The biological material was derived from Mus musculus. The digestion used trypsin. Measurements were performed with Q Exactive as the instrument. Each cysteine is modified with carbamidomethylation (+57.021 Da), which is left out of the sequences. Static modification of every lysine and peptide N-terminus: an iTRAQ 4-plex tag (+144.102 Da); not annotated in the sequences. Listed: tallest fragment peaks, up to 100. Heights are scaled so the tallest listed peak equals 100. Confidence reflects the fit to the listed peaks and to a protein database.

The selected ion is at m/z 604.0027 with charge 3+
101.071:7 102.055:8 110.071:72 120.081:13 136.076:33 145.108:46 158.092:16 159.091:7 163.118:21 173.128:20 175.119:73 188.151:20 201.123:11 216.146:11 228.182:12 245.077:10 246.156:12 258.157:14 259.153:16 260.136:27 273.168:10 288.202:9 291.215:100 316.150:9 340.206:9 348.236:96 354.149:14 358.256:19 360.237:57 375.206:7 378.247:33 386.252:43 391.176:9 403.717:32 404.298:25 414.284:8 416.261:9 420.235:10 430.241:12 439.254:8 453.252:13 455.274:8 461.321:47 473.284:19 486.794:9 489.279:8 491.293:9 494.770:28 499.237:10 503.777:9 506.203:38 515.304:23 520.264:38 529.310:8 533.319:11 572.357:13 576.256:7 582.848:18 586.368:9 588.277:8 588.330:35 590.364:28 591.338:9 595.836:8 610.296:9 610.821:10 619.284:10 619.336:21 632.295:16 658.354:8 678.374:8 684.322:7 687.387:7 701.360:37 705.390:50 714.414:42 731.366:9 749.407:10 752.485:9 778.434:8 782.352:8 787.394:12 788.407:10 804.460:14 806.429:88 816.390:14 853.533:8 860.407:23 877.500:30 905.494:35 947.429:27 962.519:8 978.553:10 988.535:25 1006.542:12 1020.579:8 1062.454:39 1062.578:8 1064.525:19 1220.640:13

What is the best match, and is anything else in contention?
RVDYAGVTVDELGK
Reliability: 0.99
Also possible: none close

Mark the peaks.
102.055 is immonium E; 136.076 is immonium Y; 145.108 is cleaved tag; 258.157 is b3^2; 291.215 is y1; 316.150 is internal TVD; 348.236 is y2; 375.206 is b5^2; 403.717 is b6^2; 453.252 is b7^2; 461.321 is y3; 494.770 is b8-H2O^2; 503.777 is b8^2; 515.304 is b3; 572.357 is y4-H2O; 590.364 is y4; 610.821 is b10^2; 678.374 is b4; 687.387 is y5-H2O; 705.390 is y5; 749.407 is b5; 778.434 is a6; 804.460 is y6; 806.429 is b6; 877.500 is a7; 905.494 is b7; 978.553 is a8; 988.535 is b8-H2O; 1006.542 is b8; 1220.640 is b10